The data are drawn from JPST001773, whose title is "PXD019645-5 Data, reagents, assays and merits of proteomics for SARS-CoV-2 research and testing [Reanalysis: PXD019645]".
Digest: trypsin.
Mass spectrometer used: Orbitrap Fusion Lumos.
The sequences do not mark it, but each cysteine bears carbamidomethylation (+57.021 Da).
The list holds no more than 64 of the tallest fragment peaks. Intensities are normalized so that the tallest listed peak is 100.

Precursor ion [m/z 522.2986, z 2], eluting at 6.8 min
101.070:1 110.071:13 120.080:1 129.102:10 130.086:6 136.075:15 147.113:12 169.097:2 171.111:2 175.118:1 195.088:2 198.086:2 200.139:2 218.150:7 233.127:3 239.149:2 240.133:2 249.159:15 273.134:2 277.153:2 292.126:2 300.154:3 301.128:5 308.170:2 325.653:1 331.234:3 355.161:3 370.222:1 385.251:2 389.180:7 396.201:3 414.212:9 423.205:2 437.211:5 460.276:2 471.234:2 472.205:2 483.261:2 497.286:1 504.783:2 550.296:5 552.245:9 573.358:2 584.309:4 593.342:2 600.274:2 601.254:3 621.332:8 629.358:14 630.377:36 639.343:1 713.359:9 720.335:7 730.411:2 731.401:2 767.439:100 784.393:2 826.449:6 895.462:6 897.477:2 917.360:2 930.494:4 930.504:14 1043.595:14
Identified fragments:
110.071: immonium H
129.102: y1-H2O
130.086: y1-NH3
136.075: immonium Y
147.113: y1
171.111: GL internal
195.088: HG internal
200.139: y2-H2O
218.150: y2
249.159: a2
273.134: YH-CO internal
277.153: b2
300.154: GLE internal
301.128: YH internal
308.170: HGL internal
331.234: y3
396.201: b3-H2O
414.212: b3
437.211: HGLE internal
460.276: y4
471.234: b4
573.358: y5
584.309: b5
630.377: y6
713.359: b6
767.439: y7
826.449: b7
897.477: b8
930.504: y8
Peptide call: LYHGLELAK
Certainty: confident
Competing matches: none in contention
Mods: none
Molecular formula: C49H78N12O13
Mass error: +1.5 ppm
Intensity explained: 70%
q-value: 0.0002
Measured neutral mass: 1042.583 Da